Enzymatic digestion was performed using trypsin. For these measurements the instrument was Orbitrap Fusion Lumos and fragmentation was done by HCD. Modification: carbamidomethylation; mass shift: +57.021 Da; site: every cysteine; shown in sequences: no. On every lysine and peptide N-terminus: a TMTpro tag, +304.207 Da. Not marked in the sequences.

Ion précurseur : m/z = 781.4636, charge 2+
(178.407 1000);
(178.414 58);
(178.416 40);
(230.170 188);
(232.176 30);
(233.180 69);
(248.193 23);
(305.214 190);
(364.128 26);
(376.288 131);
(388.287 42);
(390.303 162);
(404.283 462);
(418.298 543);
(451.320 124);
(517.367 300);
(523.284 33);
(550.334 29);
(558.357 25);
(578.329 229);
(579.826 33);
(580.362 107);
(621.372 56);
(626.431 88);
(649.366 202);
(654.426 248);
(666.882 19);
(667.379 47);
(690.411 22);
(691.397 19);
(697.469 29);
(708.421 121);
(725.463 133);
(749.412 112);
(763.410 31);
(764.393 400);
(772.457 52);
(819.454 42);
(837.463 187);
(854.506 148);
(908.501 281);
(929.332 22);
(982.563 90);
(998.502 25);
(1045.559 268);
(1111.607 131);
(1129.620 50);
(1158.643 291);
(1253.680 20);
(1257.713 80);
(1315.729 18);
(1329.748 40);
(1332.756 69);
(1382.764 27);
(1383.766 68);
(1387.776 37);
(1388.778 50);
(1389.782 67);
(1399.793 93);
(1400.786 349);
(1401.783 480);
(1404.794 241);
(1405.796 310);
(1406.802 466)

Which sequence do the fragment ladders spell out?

The precursor is at m/z 781.4636, its charge is 2+, and its neutral mass is 1560.913 Da.

Beginning at water plus a proton (19.018), read the y ions from the C-terminus:
y1 451.320: +432.302 = K(+304.21)
y2 580.362: +129.042 = E
y3 708.421: +128.059 = Q
y4 837.463: +129.042 = E
y5 908.501: +71.038 = A
y6 1045.559: +137.058 = H
y7 1158.643: +113.084 = L/I
Delta mass, final y ion to intact peptide (MH+): 403.28 = V with the terminal +304.21

b ions read from the N-terminal end; the starting point is a proton (1.007):
b1 404.283: +403.276 = V with the terminal +304.21
b2 517.367: +113.084 = L/I
b3 654.426: +137.059 = H
b4 725.463: +71.037 = A
b5 854.506: +129.043 = E
b6 982.563: +128.057 = Q
b7 1111.607: +129.044 = E
Taking water and the last b ion from MH+ leaves 432.30 = K(+304.21)

Match: VLHAEQEK, calculated mass 1560.912 Da. Telling L from I takes more than these masses.

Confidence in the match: 99%
Assigned peaks: cleaved tag 305.214; a1 376.288; b1 404.283; y1 451.320; b2 517.367; y6²⁺ 523.284; y7²⁺ 579.826; y2 580.362; a3 626.431; b3 654.426; y3-H2O 690.411; y3-NH3 691.397; a4 697.469; y3 708.421; b4 725.463; precursor-H2O²⁺ 772.457; y4-H2O 819.454; y4 837.463; b5 854.506; y5 908.501; b6 982.563; y6 1045.559; b7 1111.607; y7 1158.643